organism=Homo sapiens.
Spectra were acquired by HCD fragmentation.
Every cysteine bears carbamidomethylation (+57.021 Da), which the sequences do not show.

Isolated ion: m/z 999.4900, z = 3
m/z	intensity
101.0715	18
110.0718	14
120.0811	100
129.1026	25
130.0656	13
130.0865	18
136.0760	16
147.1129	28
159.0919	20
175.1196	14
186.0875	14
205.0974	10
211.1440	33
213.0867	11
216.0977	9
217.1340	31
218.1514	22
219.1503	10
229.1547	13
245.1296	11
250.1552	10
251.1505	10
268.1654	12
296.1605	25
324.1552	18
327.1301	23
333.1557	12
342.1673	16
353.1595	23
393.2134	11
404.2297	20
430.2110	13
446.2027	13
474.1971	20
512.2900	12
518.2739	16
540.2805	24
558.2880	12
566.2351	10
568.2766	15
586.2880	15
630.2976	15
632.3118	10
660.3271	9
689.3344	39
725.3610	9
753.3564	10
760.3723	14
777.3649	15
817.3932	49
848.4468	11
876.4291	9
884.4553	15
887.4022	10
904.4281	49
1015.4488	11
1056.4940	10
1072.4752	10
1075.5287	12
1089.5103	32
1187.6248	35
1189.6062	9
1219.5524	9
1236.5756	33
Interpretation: [Acetyl]-RSGPFGQIFRPDNFVFGQSGAGNNWAK, probability 0.90
Formula: C136H194N40O38
Monoisotopic mass: 2995.4478 Da
Error: +0.1 ppm
Explained intensity: 58%
Observed mass: 2995.448 Da
Order not fixed by the main ion series: R1-I8, F9-V15, G17-Q18
Peak assignments: 120.0811 (imm F); 817.3932 (y(8)); 904.4281 (y(9)); 689.3344 (y(6)); 1236.5756 (y(12)); 1089.5103 (y(11)); 217.1340 (int PF-CO); 147.1129 (y(1)); 129.1026 (y(1)-H2O); 327.1301 (int PDN); 218.1514 (y(2)); 404.2297 (y(3)); 159.0919 (imm W); 474.1971 (int PDNF); 101.0715 (imm Q); 130.0865 (y(1)-NH3); 518.2739 (y(4)); 760.3723 (y(7)); 186.0875 (int GQ); 430.2110 (int PFGQ); 333.1557 (int FGQ); 213.0867 (int PD); 245.1296 (int PF); 1015.4488 (y(10)-NH3); 1072.4752 (y(11)-NH3); 887.4022 (y(9)-NH3); 632.3118 (y(5)); 1056.4940 (y(19)^2); 205.0974 (int FG); 216.0977 (int QS); 1219.5524 (y(12)-NH3)